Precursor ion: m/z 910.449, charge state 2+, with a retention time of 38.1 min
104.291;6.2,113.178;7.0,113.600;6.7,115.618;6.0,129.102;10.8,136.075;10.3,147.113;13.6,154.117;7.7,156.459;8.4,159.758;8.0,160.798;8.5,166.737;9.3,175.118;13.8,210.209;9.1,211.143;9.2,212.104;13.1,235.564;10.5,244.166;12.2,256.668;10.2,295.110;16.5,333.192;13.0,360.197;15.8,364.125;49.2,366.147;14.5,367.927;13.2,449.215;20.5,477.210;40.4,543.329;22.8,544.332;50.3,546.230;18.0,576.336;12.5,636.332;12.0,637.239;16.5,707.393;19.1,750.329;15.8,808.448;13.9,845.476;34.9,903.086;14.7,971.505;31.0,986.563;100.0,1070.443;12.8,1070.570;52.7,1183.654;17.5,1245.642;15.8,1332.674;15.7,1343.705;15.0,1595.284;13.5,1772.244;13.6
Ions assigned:
y_1 175.118
y_4 360.197
y_7 707.393
y_8 808.448
y_9 971.505
y_10 1070.570
y_11 1183.654
y_12 1343.705
b_3 364.125
b_4 477.210
b_5 637.239
b_6 750.329
a_4 449.215
imm(Y) 136.075
What it could be: {"[Gln->pyro-Glu]-QHDLC[Carbamidomethyl]IVYTPLHGAGR": "99%"}
Mods: cyclisation to pyroglutamate on the N-terminus and carbamidomethylation on C5 | Bonds covered: 9 of 15 | Neutral mass: 1818.883 Da | Residues whose order the peaks leave open: Q1-D3, P10-H12, G13-G15

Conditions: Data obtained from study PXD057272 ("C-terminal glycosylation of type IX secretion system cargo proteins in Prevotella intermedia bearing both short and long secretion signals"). Taxonomy: Prevotella intermedia ATCC 25611 = DSM 20706. Peptides were produced with trypsin as the protease. Measurements were performed with Orbitrap Fusion Lumos as the instrument.